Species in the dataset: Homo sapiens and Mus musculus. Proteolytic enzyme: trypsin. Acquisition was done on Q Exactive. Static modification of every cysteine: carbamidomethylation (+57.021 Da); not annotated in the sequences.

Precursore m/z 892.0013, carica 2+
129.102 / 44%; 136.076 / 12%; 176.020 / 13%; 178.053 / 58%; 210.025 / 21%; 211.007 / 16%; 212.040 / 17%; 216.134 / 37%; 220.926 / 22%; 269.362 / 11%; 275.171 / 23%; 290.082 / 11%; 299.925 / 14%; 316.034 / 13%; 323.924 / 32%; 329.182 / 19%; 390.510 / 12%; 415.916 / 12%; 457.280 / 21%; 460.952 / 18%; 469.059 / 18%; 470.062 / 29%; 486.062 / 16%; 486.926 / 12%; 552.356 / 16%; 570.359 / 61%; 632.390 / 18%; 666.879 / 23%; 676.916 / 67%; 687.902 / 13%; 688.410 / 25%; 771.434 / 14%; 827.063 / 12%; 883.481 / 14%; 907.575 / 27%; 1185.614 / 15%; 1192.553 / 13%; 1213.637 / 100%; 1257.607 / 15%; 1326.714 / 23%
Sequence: AGLSKLPDLKDAEAVQK [highly likely]
Mods: none
Molecular formula: C78H135N21O26
Precursor mass error: -0.4 ppm
Explained intensity: 35%
Backbone bonds with an ion: 5 of 16
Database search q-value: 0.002
Observed mass: 1781.988 Da
Peak identities:
- y11, 1213.64
- b6, 570.36
- y1-18, 129.10
- y2, 275.17
- y12, 1326.71
- b5, 457.28
- b4, 329.18
- b6-18, 552.36
- parent-17^2+, 883.48
- y14^2+, 771.43